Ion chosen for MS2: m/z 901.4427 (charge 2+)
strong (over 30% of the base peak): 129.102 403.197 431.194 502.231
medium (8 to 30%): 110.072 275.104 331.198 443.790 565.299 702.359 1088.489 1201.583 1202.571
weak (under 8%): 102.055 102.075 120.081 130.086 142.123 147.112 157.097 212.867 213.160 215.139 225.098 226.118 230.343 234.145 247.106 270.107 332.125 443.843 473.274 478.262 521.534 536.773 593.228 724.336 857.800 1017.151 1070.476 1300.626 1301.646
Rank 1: [-17.0265]-QYGVAVIEDAAHSFPSK
Est. probability: 0.99
Other possibilities: none found
Modified residues: cyclisation to pyroglutamate on the N-terminus
Intensity explained: 81%
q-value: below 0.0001
Observed mass: 1800.871 Da
Residues whose order the peaks leave open: Q1-Y2, I7-A11
Fragment annotation:
147.11,y1
234.15,y2
331.20,y3
478.26,y4
565.30,y5
702.36,y6
1201.58,y11
275.10,b2
332.13,b3
431.19,b4
502.23,b5
129.10,y1-18
130.09,y1-17
247.11,a2
403.20,a4
157.10,int GV
213.16,int VI
225.10,int HS
102.06,immonium E
110.07,immonium H
120.08,immonium F

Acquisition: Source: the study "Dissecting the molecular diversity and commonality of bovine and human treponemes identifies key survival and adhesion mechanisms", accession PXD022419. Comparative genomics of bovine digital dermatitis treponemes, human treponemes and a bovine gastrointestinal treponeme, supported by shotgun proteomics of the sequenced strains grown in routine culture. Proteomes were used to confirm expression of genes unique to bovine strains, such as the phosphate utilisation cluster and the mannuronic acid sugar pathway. Conditions of this sample: material: cell pellet. Proteolysis was carried out with trypsin. Analysis was carried out on Q Exactive.